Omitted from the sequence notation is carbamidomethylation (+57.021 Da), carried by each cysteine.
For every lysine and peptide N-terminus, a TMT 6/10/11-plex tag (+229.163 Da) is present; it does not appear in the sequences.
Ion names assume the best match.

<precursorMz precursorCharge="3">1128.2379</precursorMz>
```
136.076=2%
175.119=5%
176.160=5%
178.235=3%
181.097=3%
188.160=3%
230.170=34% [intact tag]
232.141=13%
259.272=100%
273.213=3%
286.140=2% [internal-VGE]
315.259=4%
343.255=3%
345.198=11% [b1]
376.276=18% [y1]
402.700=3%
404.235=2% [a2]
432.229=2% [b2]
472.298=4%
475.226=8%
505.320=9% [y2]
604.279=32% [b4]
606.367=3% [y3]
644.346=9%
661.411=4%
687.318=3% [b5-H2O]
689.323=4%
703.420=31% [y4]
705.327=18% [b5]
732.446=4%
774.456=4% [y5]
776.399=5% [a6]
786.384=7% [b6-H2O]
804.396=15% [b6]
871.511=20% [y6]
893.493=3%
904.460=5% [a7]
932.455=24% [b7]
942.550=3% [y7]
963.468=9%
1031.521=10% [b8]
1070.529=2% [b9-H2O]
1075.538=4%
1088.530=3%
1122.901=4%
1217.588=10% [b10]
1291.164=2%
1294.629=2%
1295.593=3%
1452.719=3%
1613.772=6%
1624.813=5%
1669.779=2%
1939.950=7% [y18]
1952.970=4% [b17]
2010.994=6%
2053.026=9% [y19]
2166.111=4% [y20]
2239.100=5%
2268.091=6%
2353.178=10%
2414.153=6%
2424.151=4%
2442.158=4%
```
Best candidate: DSGDTVQVGEIIGTISEGAGESSAPAPTEK + a sodium ion in place of a proton (+21.982 Da) (site open)
Reliability: 90%
Source protein: Dihydrolipoyllysine-residue succinyltransferase component of 2-oxoglutarate dehydrogenase complex (odhB, P16263) | Organism: Bacillus subtilis | Precursor neutral mass: 3381.692 Da

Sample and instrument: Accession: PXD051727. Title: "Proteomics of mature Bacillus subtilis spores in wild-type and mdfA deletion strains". In terms of species, the sample is from Bacillus subtilis PY79. Experimental condition: strain: PY79; material: mature spores; extract: high pH reversed-phase peptide fraction; fraction: 1. Proteins were proteolysed with trypsin. Source instrument: Orbitrap Fusion.